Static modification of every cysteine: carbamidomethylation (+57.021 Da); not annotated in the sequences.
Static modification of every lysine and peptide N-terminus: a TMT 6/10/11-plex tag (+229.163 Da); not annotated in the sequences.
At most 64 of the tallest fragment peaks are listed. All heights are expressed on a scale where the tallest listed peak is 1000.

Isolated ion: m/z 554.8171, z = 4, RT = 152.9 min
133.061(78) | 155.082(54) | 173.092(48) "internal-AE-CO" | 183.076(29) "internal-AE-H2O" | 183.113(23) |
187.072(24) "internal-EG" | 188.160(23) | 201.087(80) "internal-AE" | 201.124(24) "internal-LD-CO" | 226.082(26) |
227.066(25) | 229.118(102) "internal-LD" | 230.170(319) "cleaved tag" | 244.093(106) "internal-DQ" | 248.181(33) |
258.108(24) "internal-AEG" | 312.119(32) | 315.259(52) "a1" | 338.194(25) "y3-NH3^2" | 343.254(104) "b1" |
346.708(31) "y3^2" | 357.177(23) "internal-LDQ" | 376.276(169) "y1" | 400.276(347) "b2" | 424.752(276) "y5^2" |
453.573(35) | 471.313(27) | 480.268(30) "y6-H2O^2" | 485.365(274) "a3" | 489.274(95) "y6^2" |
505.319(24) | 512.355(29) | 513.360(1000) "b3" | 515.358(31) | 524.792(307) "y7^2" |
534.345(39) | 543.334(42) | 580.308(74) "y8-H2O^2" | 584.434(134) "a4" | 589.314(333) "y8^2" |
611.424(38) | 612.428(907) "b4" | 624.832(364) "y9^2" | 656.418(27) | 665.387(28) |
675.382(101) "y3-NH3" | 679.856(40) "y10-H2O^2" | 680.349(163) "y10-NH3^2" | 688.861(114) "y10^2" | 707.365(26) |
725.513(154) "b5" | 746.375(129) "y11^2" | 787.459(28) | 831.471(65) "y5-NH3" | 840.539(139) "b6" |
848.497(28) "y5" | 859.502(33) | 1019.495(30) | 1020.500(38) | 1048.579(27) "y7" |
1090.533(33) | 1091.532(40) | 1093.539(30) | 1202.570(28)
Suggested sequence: LGLVLDQAEAEGVCRK (near certain, 99%)
Formula: C90[13C]8H168N24[15N]2O29S; Bond coverage: 13 of 15; Precursor neutral mass: 2215.239 Da

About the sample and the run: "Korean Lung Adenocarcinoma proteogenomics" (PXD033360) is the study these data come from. The sample is from Homo sapiens. Recorded for this sample: material: lung tissue; clinical group: never-smoker lung adenocarcinoma without EGFR or ALK alteration; extract: tryptic peptides, high-pH reversed-phase fraction, global proteome; fraction: 8. The sample was digested using trypsin. Acquisition details: instrument Q Exactive, fragmentation HCD.